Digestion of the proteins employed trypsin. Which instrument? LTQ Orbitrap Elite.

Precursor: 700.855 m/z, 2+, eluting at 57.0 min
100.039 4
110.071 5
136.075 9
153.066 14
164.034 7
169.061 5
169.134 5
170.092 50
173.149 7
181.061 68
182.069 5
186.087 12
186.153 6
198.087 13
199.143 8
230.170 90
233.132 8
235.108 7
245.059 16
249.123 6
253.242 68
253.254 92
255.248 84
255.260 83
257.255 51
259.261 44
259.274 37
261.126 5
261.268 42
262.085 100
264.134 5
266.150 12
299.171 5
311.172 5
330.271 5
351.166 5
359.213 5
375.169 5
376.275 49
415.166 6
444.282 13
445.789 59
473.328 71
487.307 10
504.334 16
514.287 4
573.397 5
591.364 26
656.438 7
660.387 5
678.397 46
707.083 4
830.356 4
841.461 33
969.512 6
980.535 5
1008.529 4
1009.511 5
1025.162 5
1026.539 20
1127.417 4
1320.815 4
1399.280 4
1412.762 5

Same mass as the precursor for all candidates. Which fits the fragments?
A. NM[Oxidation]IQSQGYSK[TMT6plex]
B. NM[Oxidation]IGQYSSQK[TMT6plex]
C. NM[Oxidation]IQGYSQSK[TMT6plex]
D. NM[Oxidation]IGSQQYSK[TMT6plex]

It is B, NM[Oxidation]IGQYSSQK[TMT6plex]. Matched b and y ions stand at 4 for A, 9 for B, 7 for C and 5 for D.

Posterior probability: 99%
Peak labels: b2 262.085; tag ion 230.170; y1 376.275; y4 678.397; y5 841.461; y3 591.364; y7 1026.539; b2-17 245.059; y2 504.334; b2-64 198.087; y2-17 487.307; Imm-Y 136.075; y6 969.512; b4-17 415.166; y4-18 660.387; IGQ internal 299.171; y7-17 1009.511; b3-64 311.172; b3 375.169; y7-18 1008.529